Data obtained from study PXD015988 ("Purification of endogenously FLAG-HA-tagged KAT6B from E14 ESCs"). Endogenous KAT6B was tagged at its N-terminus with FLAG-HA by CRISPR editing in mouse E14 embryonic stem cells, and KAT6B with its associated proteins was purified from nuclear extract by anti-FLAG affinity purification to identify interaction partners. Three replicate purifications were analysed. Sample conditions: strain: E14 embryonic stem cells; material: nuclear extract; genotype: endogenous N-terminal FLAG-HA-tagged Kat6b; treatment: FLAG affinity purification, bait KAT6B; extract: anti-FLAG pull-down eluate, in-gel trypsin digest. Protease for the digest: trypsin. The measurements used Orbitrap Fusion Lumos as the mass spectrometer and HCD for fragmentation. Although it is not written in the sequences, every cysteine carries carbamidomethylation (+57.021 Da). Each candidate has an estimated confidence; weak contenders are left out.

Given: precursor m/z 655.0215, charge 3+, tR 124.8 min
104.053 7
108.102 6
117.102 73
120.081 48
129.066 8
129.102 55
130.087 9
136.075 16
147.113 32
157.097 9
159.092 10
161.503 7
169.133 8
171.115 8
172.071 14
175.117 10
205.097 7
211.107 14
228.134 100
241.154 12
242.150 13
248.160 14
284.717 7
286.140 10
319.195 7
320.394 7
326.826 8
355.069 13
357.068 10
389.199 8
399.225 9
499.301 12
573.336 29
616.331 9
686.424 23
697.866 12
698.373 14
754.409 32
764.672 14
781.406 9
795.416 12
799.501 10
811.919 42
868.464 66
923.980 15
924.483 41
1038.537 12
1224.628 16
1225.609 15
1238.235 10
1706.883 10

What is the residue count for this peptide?
17 residues.

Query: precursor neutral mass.
1962.043 Da. Working: subtract the proton mass 1.00728 from the m/z, then multiply by 3.

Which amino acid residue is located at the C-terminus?
K, that is, lysine.

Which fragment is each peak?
{"y1": 147.113, "y2": 248.160, "y3": 319.195, "y7": 795.416, "y9": 1038.537, "y10": 1224.628, "y12(2+)": 697.866, "y13(2+)": 754.409, "y14(2+)": 811.919, "y15(2+)": 868.464, "b2": 228.134, "y1-18": 129.102, "y1-17": 130.087, "y16-17(2+)": 923.980, "b2-17": 211.107, "int(QL)": 242.150, "int(DLG)": 286.140, "int(LDLG)": 399.225, "immonium F": 120.081, "immonium W": 159.092, "y12(2+) 13C": 698.373}

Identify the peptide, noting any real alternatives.
* VQLDLGLWDKFSELATK, probability 99%

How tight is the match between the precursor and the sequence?
Expected m/z 655.0227; deviation -1.8 ppm.

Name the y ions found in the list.
y1, y2, y3, y7, y9, y10, y12, y13, y14 and y15.